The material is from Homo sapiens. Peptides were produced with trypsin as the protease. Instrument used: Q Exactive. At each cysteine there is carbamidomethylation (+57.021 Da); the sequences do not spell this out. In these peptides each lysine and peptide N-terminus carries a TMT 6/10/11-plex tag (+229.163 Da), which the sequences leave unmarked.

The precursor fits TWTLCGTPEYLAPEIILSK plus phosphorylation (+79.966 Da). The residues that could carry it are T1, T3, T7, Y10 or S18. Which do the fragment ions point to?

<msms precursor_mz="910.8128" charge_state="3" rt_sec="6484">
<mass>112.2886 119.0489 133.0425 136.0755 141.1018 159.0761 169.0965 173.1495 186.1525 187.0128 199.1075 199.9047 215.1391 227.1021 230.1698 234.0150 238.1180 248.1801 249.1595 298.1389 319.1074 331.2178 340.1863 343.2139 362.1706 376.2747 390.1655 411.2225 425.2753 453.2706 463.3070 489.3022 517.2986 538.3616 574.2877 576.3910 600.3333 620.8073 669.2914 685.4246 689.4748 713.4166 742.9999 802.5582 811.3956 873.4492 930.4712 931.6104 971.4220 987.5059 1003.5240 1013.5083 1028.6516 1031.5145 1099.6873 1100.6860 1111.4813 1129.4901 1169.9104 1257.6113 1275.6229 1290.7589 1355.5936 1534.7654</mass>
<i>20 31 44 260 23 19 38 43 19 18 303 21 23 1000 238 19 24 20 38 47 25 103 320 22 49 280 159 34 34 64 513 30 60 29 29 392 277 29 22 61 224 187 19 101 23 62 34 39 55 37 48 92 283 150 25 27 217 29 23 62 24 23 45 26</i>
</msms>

Site: T3. Peptide: TWT(ph)LCGTPEYLAPEIILSK. A fit to b1 at 331.2178 and b2 at 517.2986 is obtained with T3 and not with T1. The ions b4 at 811.3956 and b5 at 971.4220 fit T3 and not T7. Agreement with b5 at 971.4220, b7 at 1129.4901 and b9 at 1355.5936 is found for T3 but not for Y10.

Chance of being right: 99%
Assigned peaks: 376.2747 y1, 463.3070 y2, 576.3910 y3, 689.4748 y4, 802.5582 y5, 931.6104 y6, 1028.6516 y7, 1099.6873 y8, 331.2178 b1, 517.2986 b2, 811.3956 b4, 971.4220 b5, 1129.4901 b7, 1355.5936 b9, 600.3333 b3-H3PO4, 713.4166 b4-H3PO4, 873.4492 b5-H3PO4, 930.4712 b6-H3PO4, 1031.5145 b7-H3PO4, 1111.4813 b7-H2O, 1257.6113 b9-H3PO4, 489.3022 a2, 141.1018 internal-AP-CO, 159.0761 internal-GT, 169.0965 internal-AP, 199.1075 internal-TP, 227.1021 internal-PE, 298.1389 internal-APE, 319.1074 internal-CGT, 340.1863 internal-PEI, 390.1655 internal-PEY, 411.2225 internal-LAPE, 453.2706 internal-PEII, 574.2877 internal-PEYLA, 133.0425 immonium C(cam), 136.0755 immonium Y, 230.1698 cleaved tag, 1100.6860 y8 13C